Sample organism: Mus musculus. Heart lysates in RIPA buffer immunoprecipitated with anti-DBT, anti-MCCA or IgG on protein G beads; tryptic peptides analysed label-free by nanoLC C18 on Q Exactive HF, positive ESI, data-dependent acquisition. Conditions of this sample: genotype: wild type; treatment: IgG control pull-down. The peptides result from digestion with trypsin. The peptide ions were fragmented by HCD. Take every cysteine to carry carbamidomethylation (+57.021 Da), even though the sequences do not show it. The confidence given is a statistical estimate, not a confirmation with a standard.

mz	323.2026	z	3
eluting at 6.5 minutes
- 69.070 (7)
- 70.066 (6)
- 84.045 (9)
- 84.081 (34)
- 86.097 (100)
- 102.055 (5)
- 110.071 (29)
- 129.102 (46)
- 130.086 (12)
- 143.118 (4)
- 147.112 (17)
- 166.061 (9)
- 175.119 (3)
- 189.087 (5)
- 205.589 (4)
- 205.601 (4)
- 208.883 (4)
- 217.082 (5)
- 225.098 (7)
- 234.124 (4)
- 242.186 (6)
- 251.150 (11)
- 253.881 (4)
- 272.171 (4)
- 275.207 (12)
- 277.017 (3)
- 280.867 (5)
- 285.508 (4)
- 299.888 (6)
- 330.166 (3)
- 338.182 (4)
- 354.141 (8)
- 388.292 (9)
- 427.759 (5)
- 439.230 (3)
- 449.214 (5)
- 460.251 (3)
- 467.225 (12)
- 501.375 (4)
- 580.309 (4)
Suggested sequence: IHSEILKK
Probability: 99%
Alternatives: nothing close
Modifications: none
Molecular formula: C44H78N12O12
Monoisotopic mass: 966.5862 Da
Explained intensity: 84%
Backbone bonds with an ion: 7 of 7
Neutral mass: 966.586 Da
Stretches of unproven order: none
Explained peaks: y1 = 147.112; y2 = 275.207; y3 = 388.292; y4 = 501.375; y7^2 = 427.759; y7^3 = 285.508; b2 = 251.150; b3 = 338.182; b4 = 467.225; b5 = 580.309; y1-H2O = 129.102; y1-NH3 = 130.086; b4-H2O = 449.214; a4 = 439.230; int SE-CO = 189.087; int SE = 217.082; int HS = 225.098; int LK = 242.186; int SEI = 330.166; int HSE = 354.141; immonium E-H2O = 84.045; immonium K-NH3 = 84.081; immonium L/I = 86.097; immonium E = 102.055; immonium H = 110.071